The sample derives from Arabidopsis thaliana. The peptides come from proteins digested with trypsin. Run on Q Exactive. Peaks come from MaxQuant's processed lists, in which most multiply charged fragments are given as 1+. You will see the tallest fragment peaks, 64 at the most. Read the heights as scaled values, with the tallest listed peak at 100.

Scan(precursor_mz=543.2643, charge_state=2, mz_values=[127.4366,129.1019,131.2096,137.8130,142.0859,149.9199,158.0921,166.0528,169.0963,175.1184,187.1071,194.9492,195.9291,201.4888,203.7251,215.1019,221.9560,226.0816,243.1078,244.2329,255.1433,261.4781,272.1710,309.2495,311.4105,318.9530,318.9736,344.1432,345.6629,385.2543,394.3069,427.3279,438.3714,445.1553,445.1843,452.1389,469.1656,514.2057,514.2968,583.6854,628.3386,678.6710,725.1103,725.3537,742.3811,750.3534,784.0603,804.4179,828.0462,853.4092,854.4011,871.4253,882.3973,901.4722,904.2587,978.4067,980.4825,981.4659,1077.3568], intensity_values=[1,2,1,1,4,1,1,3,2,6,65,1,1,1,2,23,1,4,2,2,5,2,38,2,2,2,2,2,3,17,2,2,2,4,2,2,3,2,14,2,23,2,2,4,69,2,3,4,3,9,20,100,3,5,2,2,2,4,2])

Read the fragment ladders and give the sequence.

Precursor: m/z 543.2643; charge: 2+; neutral mass: 1084.514 Da.

The y series is read from the C-terminus and starts from water plus a proton (19.018):
y1 175.1184: +156.1006 = R
y2 272.1710: +97.0526 = P
y3 385.2543: +113.0833 = L/I
y4 514.2968: +129.0425 = E
y5 628.3386: +114.0418 = N
y6 742.3811: +114.0425 = N
y7 871.4253: +129.0442 = E
Interval from the last y ion to the full peptide (MH+): 214.10 = a gap that could be D + V

b series | from N-terminus | start H+ (1.007):
b2 215.1019: +214.0946 = a gap that could be D + V
b3 344.1432: +129.0413 = E

That gives [214.0946]ENNELPR; these steps do not settle the rest. Each L may be isoleucine.

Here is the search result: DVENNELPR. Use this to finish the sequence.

- DV: calculated 214.095, observed 214.0946
Calculated mass 1084.515 Da; observed 1084.514 Da.

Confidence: confident, 99%
Explained peaks: 158.0921 = y1-NH3; 175.1184 = y1; 187.1071 = a2; 215.1019 = b2; 255.1433 = y2-NH3; 272.1710 = y2; 344.1432 = b3; 385.2543 = y3; 514.2968 = y4; 628.3386 = y5; 725.3537 = y6-NH3; 742.3811 = y6; 853.4092 = y7-H2O; 854.4011 = y7-NH3; 871.4253 = y7